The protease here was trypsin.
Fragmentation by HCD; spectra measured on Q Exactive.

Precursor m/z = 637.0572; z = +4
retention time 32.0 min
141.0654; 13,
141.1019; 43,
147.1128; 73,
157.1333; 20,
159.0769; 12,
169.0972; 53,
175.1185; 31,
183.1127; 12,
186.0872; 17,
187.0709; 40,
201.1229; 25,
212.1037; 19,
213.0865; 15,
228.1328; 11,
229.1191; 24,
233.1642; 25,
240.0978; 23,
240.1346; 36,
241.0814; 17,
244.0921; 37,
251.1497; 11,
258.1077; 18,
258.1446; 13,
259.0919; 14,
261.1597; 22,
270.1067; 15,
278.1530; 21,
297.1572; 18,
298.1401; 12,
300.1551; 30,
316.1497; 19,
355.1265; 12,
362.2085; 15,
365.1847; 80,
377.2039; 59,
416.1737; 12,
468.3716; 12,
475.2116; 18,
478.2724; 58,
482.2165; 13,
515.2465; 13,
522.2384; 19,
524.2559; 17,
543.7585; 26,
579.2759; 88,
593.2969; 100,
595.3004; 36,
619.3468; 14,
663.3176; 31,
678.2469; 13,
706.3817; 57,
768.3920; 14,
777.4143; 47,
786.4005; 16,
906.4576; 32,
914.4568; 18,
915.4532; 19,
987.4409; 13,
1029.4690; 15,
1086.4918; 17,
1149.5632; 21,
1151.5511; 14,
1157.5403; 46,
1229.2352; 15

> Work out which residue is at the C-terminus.
K = lysine.

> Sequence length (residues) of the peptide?
It contains 26 residues.

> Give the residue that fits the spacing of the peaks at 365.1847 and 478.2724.
Observed difference: 113.0877. Matching residue: leucine or isoleucine (L/I). Residue mass: 113.0841.

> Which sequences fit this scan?
VKKDDAEGADGAPAAGGEEAIDLSMK
Confidence: confident, 99%
Other possibilities: none

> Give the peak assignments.
y5 593.30, b12(2+) 579.28, y3 365.18, y1 147.11, y4 478.27, y6 706.38, AP internal 169.10, y7 777.41, b12 1157.54, AP-CO internal 141.10, DA internal 187.07, GAD internal 244.09, APA internal 240.13, y8 906.46, b14(2+) 663.32, AID internal 300.16, b11(2+) 543.76, LS internal 201.12, ID internal 229.12, AEG-H2O internal 240.10, y2 278.15, y11 1149.56, DLS internal 316.15, b9 M+1 915.45, y5(2+) 297.16, b9 914.46, AEG internal 258.11, b11 1086.49, AGG internal 186.09, EE-H2O internal 241.08, b7 786.40, b10 1029.47, b7-H2O 768.39, EE internal 259.09, b10(2+) 515.25, LS-H2O internal 183.11, DLS-H2O internal 298.14, DA-CO internal 159.08

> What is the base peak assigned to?
m/z 593.2969 represents y5, namely the last 5 residues (DLSMK), charge 1+.